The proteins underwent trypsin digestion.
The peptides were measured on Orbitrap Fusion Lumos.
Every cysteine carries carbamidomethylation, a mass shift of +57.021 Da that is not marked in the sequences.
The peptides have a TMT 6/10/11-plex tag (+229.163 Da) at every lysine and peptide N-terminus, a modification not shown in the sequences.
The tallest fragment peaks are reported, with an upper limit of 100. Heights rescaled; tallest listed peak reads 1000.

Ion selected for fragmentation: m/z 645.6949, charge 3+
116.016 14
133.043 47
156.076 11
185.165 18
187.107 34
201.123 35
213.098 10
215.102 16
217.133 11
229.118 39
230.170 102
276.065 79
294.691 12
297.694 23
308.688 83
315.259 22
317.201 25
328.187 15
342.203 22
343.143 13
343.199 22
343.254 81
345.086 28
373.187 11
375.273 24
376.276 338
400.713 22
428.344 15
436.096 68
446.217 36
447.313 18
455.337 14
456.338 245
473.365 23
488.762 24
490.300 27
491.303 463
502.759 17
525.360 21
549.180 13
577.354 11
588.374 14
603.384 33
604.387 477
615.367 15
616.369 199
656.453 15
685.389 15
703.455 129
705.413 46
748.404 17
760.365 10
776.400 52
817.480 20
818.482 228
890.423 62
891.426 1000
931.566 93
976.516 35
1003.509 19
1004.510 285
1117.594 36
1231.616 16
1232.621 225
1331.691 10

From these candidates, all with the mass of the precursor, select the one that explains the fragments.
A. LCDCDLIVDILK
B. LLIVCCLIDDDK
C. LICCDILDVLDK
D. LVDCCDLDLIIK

Final answer: C, LICCDILDVLDK.

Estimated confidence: 0.99
Ions assigned:
* 133.043 = imm C(cam)
* 187.107 = DV-CO internal
* 201.123 = DI-CO internal
* 215.102 = DV internal
* 229.118 = DI internal
* 230.170 = whole tag
* 276.065 = CD internal
* 315.259 = a1
* 328.187 = LDV internal
* 342.203 = DIL internal
* 343.254 = b1
* 376.276 = y1
* 428.344 = a2
* 436.096 = CCD internal
* 456.338 = b2
* 491.303 = y2
* 549.180 = ICCD internal
* 588.374 = a3
* 604.387 = y3
* 616.369 = b3
* 703.455 = y4
* 748.404 = a4
* 776.400 = b4
* 818.482 = y5
* 891.426 = b5
* 931.566 = y6
* 976.516 = a6
* 1004.510 = b6
* 1117.594 = b7
* 1232.621 = b8
* 1331.691 = b9